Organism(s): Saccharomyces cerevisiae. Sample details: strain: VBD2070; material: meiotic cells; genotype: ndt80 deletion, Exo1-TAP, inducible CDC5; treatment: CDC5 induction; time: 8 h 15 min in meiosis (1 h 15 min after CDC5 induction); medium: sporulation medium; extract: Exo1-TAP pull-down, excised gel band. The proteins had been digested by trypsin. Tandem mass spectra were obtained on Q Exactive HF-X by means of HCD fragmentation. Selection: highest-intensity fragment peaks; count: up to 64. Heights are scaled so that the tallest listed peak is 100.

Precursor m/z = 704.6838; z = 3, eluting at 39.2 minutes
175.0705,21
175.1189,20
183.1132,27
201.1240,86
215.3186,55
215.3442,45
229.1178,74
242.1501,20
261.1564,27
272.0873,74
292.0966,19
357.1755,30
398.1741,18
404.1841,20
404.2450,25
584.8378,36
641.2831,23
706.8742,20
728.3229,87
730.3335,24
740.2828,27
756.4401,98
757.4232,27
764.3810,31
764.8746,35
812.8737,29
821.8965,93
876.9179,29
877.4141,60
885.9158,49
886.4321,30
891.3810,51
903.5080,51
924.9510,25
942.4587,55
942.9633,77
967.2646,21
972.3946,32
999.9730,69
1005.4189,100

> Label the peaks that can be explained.
y2 = 261.16, y6 = 756.44, y7 = 903.51, y9++ = 584.84, y11++ = 706.87, y12++ = 764.38, y13++ = 821.90, y14++ = 885.92, y15++ = 942.46, y16++ = 999.97, b2 = 229.12, y13-H2O++ = 812.87, y14-H2O++ = 876.92, y14-NH3++ = 877.41, a2 = 201.12, internal LQ = 242.15, internal DLQ = 357.18, y15++ 13C = 942.96

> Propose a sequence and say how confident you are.
LDLQDDEDHKFPIRENK
How sure: confident, 99%
Other contenders: none

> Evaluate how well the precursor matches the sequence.
The mass error is +0.6 ppm, as the calculated m/z is 704.6834.

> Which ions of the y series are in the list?
y2, y6, y7, y9, y11, y12, y13, y14, y15 and y16.

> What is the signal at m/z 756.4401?
m/z: 756.4401 | Ion: y6 | Description: the last 6 residues (PIRENK), charge 1+